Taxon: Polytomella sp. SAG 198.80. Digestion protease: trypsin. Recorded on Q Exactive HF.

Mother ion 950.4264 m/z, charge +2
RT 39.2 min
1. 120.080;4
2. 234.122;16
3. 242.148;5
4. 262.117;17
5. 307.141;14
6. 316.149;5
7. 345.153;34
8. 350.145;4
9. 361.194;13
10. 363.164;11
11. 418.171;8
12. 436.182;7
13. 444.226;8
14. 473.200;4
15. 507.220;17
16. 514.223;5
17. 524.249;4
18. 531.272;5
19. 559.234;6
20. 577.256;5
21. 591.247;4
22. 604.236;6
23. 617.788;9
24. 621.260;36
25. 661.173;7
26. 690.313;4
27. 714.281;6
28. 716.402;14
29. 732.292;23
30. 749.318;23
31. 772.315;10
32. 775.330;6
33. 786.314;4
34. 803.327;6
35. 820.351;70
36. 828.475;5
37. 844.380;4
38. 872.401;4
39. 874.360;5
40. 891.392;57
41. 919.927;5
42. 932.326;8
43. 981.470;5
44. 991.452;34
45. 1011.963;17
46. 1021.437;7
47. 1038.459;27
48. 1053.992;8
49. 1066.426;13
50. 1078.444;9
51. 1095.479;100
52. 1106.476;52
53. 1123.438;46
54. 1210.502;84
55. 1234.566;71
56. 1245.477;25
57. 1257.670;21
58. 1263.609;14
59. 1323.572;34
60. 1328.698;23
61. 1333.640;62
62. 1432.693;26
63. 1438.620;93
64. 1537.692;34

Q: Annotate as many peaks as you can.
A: 1095.479 y10; 1438.620 y13; 1210.502 y11; 820.351 y7; 891.392 y8; 621.260 y5; 345.153 b3-H2O; 1537.692 y14; 991.452 b9-H2O; 1038.459 y9; 749.318 y6; 732.292 y6-NH3; 262.117 b2; 507.220 y4; 234.122 a2; 307.141 y2; 363.164 b3; 1078.444 y10-NH3; 418.171 y3-H2O; 436.182 y3; 1021.437 y9-NH3; 604.236 y5-NH3; 803.327 y7-NH3; 316.149 int. TVD; 874.360 y8-NH3; 577.256 b5; 844.380 b8-H2O; 120.080 immonium F

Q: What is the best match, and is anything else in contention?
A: NFTVDLDGFAAQNAEC[+57.0215]K (99%)